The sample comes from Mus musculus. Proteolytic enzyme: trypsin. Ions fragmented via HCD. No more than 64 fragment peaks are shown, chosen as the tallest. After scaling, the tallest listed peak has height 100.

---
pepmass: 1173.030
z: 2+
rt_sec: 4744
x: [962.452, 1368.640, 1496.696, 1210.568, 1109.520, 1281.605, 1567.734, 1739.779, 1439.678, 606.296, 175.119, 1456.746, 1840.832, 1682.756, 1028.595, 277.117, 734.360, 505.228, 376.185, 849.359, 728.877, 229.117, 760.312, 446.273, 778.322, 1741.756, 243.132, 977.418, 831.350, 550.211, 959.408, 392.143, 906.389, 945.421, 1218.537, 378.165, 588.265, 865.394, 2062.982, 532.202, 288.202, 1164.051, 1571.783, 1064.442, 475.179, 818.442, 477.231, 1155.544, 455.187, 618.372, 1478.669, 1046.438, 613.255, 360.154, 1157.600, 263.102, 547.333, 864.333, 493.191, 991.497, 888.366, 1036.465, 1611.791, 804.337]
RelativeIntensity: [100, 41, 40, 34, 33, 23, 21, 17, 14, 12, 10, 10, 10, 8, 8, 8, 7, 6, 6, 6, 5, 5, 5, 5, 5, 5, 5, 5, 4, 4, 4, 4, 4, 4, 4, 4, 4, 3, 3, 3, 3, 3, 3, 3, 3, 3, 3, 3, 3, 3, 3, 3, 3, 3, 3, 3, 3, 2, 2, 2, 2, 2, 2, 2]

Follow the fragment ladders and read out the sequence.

The 2+ precursor ion, m/z 1173.030, has neutral mass 2344.045 Da.

y series, read from the C-terminus, starting from water plus a proton (19.018):
y1 175.119: +156.101 = R
y2 288.202: +113.083 = L/I
y4 446.273: +158.071 = possibly A + S, or G + T (order not shown)
y5 606.296: +160.023 = C(+57.02)
y6 734.360: +128.064 = Q
y7 865.394: +131.034 = M
y8 962.452: +97.058 = P
y9 1109.520: +147.068 = F
y10 1210.568: +101.048 = T
y11 1281.605: +71.037 = A
y12 1368.640: +87.035 = S
y13 1439.678: +71.038 = A
y14 1496.696: +57.018 = G
y15 1567.734: +71.038 = A
y16 1682.756: +115.022 = D
y18 1840.832: +158.076 = possibly A + S, or G + T (order not shown)
Delta mass, final y ion to intact peptide (MH+): 504.22 = a gap, left open

The b ladder begins at 1.007 (a proton) and is read from the N-terminus:
b2 229.117: +228.110 = possibly D + L/I, or E + V, or M + P (order not shown)
b3 376.185: +147.068 = F
b4 505.228: +129.043 = E
b? 778.322: +273.094 = possibly S + W (order not shown)
b? 849.359: +71.037 = A
b? 906.389: +57.030 = G
b? 977.418: +71.029 = A
b? 1064.442: +87.024 = S

Partial sequence: [228.110 Da]FE[158.076 Da]DAGASATFPMQC[+57.0215][158.071 Da]LR. Read L as L or I.

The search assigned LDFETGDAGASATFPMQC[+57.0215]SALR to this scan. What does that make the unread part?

228.110 = LD (calculated 228.111)
158.076 = TG (calculated 158.069)
158.071 = SA (calculated 158.069)
Calculated mass 2344.046 Da; observed 2344.045 Da.

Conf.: very high, 99%
Ion assignments:
mz,ion
175.119,y1
229.117,b2
263.102,int DF
277.117,int FE
288.202,y2
360.154,int FET-H2O
376.185,b3
378.165,int FET
392.143,int DFE
446.273,y4
477.231,a4
493.191,int DFET
505.228,b4
588.265,b5-H2O
606.296,y5
734.360,y6
760.312,b7-H2O
778.322,b7
831.350,b8-H2O
849.359,b8
865.394,y7
888.366,b9-H2O
906.389,b9
945.421,y8-NH3
959.408,b10-H2O
962.452,y8
977.418,b10
1046.438,b11-H2O
1064.442,b11
1109.520,y9
1210.568,y10
1281.605,y11
1368.640,y12
1439.678,y13
1478.669,y14-H2O
1496.696,y14
1567.734,y15
1682.756,y16
1840.832,y18